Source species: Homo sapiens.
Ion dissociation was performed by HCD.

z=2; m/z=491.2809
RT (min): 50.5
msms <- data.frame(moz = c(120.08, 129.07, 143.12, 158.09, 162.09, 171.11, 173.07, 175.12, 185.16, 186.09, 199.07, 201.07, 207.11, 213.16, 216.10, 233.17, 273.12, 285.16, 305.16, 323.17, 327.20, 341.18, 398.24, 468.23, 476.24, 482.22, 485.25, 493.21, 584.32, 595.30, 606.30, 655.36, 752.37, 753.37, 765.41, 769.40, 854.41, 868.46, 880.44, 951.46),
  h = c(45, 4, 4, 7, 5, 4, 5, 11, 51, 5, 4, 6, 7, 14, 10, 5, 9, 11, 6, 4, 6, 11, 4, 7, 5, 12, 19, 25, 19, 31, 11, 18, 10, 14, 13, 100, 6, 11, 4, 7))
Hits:
* LVNAVYFR (99%)
Chemical formula: C47H72N12O11
Theoretical neutral mass: 980.5444 Da
Mass error: +2.9 ppm
Explained intensity: 64%
Source protein: Serpin B6 (SERPINB6, P35237)
Observed mass: 980.547 Da
Residues the ladder does not order: Y6-F7
Annotation: 175.12 y1, 485.25 y3, 584.32 y4, 655.36 y5, 769.40 y6, 868.46 y7, 213.16 b2, 327.20 b3, 398.24 b4, 158.09 y1-NH3, 305.16 y2-NH3, 468.23 y3-NH3, 752.37 y6-NH3, 185.16 a2, 143.12 int AV-CO, 171.11 int AV, 186.09 int NA, 285.16 int VNA, 120.08 imm F